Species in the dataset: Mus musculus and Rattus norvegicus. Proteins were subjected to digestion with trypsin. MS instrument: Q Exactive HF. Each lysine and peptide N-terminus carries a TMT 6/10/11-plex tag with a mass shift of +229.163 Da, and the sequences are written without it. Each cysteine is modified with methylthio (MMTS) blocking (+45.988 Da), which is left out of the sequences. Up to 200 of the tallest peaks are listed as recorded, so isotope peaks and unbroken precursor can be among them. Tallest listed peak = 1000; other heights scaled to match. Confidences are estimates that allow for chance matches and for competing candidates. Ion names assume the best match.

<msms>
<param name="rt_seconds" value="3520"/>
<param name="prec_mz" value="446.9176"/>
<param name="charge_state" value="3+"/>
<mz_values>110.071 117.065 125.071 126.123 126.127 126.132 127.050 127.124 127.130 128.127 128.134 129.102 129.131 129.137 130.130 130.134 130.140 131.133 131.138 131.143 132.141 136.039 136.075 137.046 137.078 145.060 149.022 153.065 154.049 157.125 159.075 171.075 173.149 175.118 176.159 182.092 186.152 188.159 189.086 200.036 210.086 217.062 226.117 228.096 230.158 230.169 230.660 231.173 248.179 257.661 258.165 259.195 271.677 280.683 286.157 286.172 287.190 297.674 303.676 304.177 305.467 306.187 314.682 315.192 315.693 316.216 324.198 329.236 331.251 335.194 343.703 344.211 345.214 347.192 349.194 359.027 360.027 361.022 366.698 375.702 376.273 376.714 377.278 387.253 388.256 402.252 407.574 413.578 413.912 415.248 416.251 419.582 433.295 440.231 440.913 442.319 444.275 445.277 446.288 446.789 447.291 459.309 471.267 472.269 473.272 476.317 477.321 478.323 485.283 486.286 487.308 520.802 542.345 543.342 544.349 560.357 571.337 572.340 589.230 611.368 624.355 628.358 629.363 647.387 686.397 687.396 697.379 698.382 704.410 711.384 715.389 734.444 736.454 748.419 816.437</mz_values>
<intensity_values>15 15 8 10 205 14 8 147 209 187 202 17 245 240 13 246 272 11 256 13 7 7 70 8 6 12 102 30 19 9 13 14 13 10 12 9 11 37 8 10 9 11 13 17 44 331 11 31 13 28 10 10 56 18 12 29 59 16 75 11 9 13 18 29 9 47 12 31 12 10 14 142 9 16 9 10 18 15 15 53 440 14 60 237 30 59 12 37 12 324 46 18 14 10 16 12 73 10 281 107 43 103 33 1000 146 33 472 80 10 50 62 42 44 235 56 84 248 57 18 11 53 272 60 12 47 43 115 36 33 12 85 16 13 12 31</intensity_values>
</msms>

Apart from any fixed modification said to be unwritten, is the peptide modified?
Yes, it has oxidation on M8.

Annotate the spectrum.
ion	m/z
b4	472.269
y2	477.321
y1	376.273
tag ion	230.169
b3	415.248
reporter ion	130.140
b6	628.358
reporter ion	131.138
b5	571.337
reporter ion	130.134
reporter ion	129.131
reporter ion	129.137
a3	387.253
a5	543.342
reporter ion	127.130
reporter ion	126.127
reporter ion	128.134
reporter ion	128.127
reporter ion	127.124
b4 isotope	473.272
b2	344.211
b7-H2O	697.379
y2-H2O	459.309
b7	715.389
y3-CH4SO	560.357
y2 isotope	478.323
y3-H2O^2+	303.676
a4	444.275
y1 isotope	377.278
b6 isotope	629.363
b1	287.190
b5 isotope	572.340
a5 isotope	544.349
y5-H2O^2+	375.702
y3	624.355
a2	316.216
b3 isotope	416.251
y2-H2O^2+	230.158
a7	687.396
b7-H2O isotope	698.382
y5-CH4SO	704.410
tag ion isotope	231.173
a3 isotope	388.256
prec-H2O^3+	440.913
y4-H2O^2+	347.192
int. GS-CO	117.065
reporter ion	126.132
reporter ion	131.143
reporter ion	130.130
int. GS	145.060
y4	711.384
y4-CH4SO	647.387
y2-H2O^2+ isotope	230.660
reporter ion	131.133
y3-H2O^2+ isotope	304.177
reporter ion	126.123
a4 isotope	445.277
a1	259.195
b2 isotope	345.214
int. GS-H2O	127.050
reporter ion isotope	132.141

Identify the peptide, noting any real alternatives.
GGAGVGSM(+15.99)TK
Conf.: 0.99

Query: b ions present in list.
b1, b2, b3, b4, b5, b6 and b7.